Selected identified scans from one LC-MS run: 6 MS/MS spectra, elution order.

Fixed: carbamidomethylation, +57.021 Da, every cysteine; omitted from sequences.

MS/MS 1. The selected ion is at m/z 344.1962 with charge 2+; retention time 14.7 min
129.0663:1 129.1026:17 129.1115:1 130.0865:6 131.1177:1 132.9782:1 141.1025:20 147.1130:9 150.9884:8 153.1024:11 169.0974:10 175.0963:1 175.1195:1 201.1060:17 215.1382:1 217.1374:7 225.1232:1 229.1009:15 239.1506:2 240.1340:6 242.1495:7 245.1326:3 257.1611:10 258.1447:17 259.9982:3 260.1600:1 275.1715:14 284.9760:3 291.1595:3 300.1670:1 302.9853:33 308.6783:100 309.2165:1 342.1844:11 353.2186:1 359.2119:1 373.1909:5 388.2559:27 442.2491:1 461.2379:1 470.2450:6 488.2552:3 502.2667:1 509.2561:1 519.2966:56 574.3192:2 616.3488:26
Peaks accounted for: 129.1026 = y1-H2O, 130.0865 = y1-NH3, 141.1025 = a2, 147.1130 = y1, 169.0974 = b2, 201.1060 = PM-CO internal, 217.1374 = ML-CO internal, 229.1009 = PM internal, 242.1495 = LQ internal, 245.1326 = ML internal, 257.1611 = y2-H2O, 258.1447 = y2-NH3, 275.1715 = y2, 300.1670 = y5-NH3²⁺, 308.6783 = y5²⁺, 342.1844 = PML internal, 373.1909 = MLQ internal, 388.2559 = y3, 470.2450 = PMLQ internal, 502.2667 = y4-NH3, 519.2966 = y4, 616.3488 = y5
ID: APMLQK
Confidence: 99%
Modified residues: none
Formula: C30H54N8O8S
Backbone bonds with an ion: 5 of 5

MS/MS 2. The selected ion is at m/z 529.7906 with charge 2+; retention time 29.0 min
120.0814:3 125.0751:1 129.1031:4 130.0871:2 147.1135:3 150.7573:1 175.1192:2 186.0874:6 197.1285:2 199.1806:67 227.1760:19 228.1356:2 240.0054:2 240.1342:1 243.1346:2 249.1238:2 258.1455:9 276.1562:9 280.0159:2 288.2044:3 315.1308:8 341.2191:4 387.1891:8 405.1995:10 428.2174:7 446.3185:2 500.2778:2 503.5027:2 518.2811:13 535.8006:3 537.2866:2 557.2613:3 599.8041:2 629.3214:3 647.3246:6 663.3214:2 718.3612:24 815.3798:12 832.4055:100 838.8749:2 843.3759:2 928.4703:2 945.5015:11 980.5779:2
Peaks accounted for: 129.1031 = y1-H2O, 130.0871 = y1-NH3, 147.1135 = y1, 186.0874 = NA internal, 199.1806 = a2, 227.1760 = b2, 228.1356 = LN internal, 243.1346 = EL internal, 258.1455 = y2-H2O, 276.1562 = y2, 315.1308 = NAE internal, 341.2191 = b3, 387.1891 = y3-H2O, 405.1995 = y3, 428.2174 = LNAE internal, 500.2778 = y4-H2O, 518.2811 = y4, 629.3214 = y5-H2O, 647.3246 = y5, 718.3612 = y6, 815.3798 = y7-NH3, 832.4055 = y7, 928.4703 = y8-NH3, 945.5015 = y8
ID: LLNAELEEK
Confidence: 99%
Modified residues: none
Formula: C46H79N11O17
Backbone bonds with an ion: 8 of 8
Species: Homo sapiens

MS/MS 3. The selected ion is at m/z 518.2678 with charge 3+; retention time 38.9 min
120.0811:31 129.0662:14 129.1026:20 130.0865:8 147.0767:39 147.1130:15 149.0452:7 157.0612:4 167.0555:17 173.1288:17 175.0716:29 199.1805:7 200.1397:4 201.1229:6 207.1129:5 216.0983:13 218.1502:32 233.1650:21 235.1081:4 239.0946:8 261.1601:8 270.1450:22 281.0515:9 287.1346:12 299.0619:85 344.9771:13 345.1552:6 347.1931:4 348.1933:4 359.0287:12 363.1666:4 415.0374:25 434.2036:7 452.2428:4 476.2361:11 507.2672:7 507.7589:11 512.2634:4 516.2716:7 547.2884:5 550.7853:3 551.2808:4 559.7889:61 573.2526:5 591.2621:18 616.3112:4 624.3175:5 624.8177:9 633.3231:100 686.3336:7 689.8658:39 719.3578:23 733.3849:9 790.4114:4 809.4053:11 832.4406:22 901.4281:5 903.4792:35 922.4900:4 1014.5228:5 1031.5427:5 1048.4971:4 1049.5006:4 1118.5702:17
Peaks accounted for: 120.0811 = immonium F, 129.1026 = y1-H2O, 130.0865 = y1-NH3, 147.0767 = a2, 147.1130 = y1, 157.0612 = b2-H2O, 175.0716 = b2, 200.1397 = y2-H2O, 201.1229 = y2-NH3, 207.1129 = FS-CO internal, 216.0983 = SQ internal, 218.1502 = y2, 233.1650 = LF-CO internal, 235.1081 = FS internal, 261.1601 = LF internal, 270.1450 = b3-H2O, 287.1346 = SQA internal, 345.1552 = FSQ-H2O internal, 347.1931 = y3, 348.1933 = SLF internal, 363.1666 = FSQ internal, 434.2036 = FSQA internal, 452.2428 = y8²⁺, 476.2361 = y4, 507.2672 = y9-H2O²⁺, 507.7589 = y9-NH3²⁺, 512.2634 = parent-H2O³⁺, 516.2716 = y9²⁺, 550.7853 = y10-H2O²⁺, 551.2808 = y10-NH3²⁺, 559.7889 = y10²⁺, 573.2526 = y5-H2O, 591.2621 = y5, 624.3175 = y11-H2O²⁺, 633.3231 = y11²⁺, 689.8658 = y12²⁺, 719.3578 = y6, 733.3849 = y13²⁺, 832.4406 = y7, 903.4792 = y8, 1031.5427 = y9, 1118.5702 = y10
ID: SSLFSQALKDEEAK
Confidence: 99%
Modified residues: none
Formula: C67H109N17O25
Backbone bonds with an ion: 13 of 13
Species: Homo sapiens

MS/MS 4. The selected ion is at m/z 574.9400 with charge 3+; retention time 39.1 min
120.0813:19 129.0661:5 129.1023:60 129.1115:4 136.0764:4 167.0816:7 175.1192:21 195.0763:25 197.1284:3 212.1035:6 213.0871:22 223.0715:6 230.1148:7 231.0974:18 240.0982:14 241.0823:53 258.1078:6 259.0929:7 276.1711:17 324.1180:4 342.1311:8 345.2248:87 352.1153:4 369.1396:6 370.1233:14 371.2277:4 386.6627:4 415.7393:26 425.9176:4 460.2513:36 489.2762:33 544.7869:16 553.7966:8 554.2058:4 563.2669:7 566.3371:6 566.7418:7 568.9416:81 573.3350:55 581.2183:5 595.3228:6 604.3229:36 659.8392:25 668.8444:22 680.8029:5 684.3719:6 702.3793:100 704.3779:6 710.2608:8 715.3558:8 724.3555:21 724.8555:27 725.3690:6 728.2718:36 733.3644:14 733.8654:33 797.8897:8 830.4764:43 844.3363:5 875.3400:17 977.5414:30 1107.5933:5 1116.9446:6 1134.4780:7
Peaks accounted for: 120.0813 = immonium F, 175.1192 = y1, 213.0871 = ET-H2O internal, 230.1148 = a2, 231.0974 = ET internal, 240.0982 = b2-H2O, 241.0823 = b2-NH3, 258.1078 = b2, 259.0929 = EE internal, 276.1711 = FK internal, 345.2248 = y3, 369.1396 = b3-H2O, 370.1233 = b3-NH3, 371.2277 = KEL internal, 415.7393 = y7²⁺, 460.2513 = y4, 489.2762 = y8²⁺, 544.7869 = y9-H2O²⁺, 553.7966 = y9²⁺, 566.7418 = b9-H2O²⁺, 568.9416 = parent-H2O³⁺, 573.3350 = y5, 595.3228 = y10-H2O²⁺, 604.3229 = y10²⁺, 659.8392 = y11-H2O²⁺, 668.8444 = y11²⁺, 680.8029 = b11-H2O²⁺, 684.3719 = y6-H2O, 702.3793 = y6, 724.3555 = y12-H2O²⁺, 724.8555 = y12-NH3²⁺, 728.2718 = b6-H2O, 733.3644 = y12²⁺, 797.8897 = y13²⁺, 830.4764 = y7, 875.3400 = b7-H2O, 977.5414 = y8
ID: QEEETEFKELDGLR
Confidence: 90%
Modified residues: none
Formula: C73H115N19O29
Backbone bonds with an ion: 12 of 13
Species: Homo sapiens

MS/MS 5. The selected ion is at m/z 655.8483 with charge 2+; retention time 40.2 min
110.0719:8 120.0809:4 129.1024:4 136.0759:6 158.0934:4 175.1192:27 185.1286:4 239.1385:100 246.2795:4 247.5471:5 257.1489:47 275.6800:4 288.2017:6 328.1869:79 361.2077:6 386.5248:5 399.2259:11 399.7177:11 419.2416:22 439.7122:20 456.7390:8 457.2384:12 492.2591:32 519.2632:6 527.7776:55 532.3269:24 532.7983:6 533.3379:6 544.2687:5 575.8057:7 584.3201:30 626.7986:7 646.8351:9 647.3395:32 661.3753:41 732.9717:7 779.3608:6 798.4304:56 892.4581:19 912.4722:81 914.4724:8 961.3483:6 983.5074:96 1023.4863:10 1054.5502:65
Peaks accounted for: 110.0719 = immonium H, 158.0934 = y1-NH3, 175.1192 = y1, 185.1286 = LA internal, 239.1385 = b2-H2O, 257.1489 = b2, 288.2017 = y2, 328.1869 = b3, 399.2259 = b4, 399.7177 = y6²⁺, 419.2416 = y3, 456.7390 = y7²⁺, 492.2591 = y8²⁺, 519.2632 = y9-NH3²⁺, 527.7776 = y9²⁺, 532.3269 = y4, 575.8057 = y10-NH3²⁺, 584.3201 = y10²⁺, 646.8351 = parent-H2O²⁺, 647.3395 = parent-NH3²⁺, 661.3753 = y5, 779.3608 = b7, 798.4304 = y6, 892.4581 = b8, 912.4722 = y7, 983.5074 = y8, 1023.4863 = b9, 1054.5502 = y9
ID: (ac)-TLAANHELMLR
Confidence: 99%
Modified residues: acetylation on the N-terminus
Formula: C56H95N17O17S
Backbone bonds with an ion: 10 of 10
Species: Homo sapiens

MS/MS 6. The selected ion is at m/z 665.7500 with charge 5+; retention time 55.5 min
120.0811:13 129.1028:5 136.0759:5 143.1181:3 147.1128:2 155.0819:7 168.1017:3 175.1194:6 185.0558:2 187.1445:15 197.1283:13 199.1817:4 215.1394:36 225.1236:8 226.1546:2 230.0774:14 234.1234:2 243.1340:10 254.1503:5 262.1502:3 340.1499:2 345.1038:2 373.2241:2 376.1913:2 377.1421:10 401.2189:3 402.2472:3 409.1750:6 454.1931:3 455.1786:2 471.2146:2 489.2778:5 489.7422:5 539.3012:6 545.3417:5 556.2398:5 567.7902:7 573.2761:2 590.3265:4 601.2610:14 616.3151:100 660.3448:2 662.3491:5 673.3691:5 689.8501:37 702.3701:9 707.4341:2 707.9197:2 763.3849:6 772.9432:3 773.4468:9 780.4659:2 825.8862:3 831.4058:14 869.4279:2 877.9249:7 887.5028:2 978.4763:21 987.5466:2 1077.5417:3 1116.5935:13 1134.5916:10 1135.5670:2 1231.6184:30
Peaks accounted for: 120.0811 = immonium F, 136.0759 = immonium Y, 155.0819 = PG internal, 175.1194 = y1, 215.1394 = EI-CO internal, 225.1236 = EI-H2O internal, 230.0774 = DN internal, 243.1340 = EI internal, 254.1503 = PGV internal, 373.2241 = b6²⁺, 401.2189 = FPGV internal, 402.2472 = y3, 489.7422 = y7²⁺, 539.3012 = y4, 567.7902 = y9²⁺, 616.3151 = y10²⁺, 662.3491 = parent-NH3⁵⁺, 689.8501 = y11²⁺, 702.3701 = y5, 763.3849 = y12²⁺, 831.4058 = y6, 877.9249 = y14²⁺, 978.4763 = y7, 1077.5417 = y8, 1134.5916 = y9, 1231.6184 = y10
ID: RGVRYILNVTREIDNFFPGVFEYHNIR
Confidence: 90%
Modified residues: none
Formula: C153H230N44O40
Backbone bonds with an ion: 13 of 26
Species: Homo sapiens

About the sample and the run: Source species: Homo sapiens. MS/MS fragmentation: HCD.